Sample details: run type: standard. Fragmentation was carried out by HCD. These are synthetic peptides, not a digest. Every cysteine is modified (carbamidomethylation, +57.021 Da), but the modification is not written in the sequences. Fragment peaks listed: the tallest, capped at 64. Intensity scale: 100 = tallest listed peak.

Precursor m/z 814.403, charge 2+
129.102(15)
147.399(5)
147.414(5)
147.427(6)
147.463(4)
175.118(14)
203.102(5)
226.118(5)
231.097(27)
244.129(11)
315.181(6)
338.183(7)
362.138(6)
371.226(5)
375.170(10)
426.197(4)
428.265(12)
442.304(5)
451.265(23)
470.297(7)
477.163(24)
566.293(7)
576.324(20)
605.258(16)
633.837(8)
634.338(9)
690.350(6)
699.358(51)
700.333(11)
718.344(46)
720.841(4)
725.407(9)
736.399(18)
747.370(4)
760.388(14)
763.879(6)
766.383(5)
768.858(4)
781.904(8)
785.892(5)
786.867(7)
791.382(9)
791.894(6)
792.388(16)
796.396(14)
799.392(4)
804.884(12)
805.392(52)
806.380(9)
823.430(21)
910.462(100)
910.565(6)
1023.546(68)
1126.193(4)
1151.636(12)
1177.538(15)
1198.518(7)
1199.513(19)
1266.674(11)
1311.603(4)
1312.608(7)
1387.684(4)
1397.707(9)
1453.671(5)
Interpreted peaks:
y1 +R 175.118
y2 +Y 338.183
y3 +I 451.265
y4 +D 566.293
y6 +GL 736.399
y7 +S 823.430
y8 +S 910.462
y9 +L 1023.546
y10 +K 1151.636
y10++ 576.324
y11 +D 1266.674
y11++ 633.837
y12 +M 1397.707
y12++ 699.358
y13++ +E 763.879
b2 +TE 231.097
b3 +M 362.138
b4 +D 477.163
b5 +K 605.258
b6 +L 718.344
b11 1177.538
y12-H2O++ 690.350
b6-H2O 700.333
a2 203.102
parent-H2O++ 805.392
DK internal 244.129
MDK internal 375.170
y11++ isotope 634.338
Suggested sequence: TEMDKLSSGLDIYR
P(correct): 99%
Modified residues: none
Formula: C69H114N18O25S
Share of listed intensity explained: 70%
Bonds covered: 12 of 13
Order taken from the database: G9-L10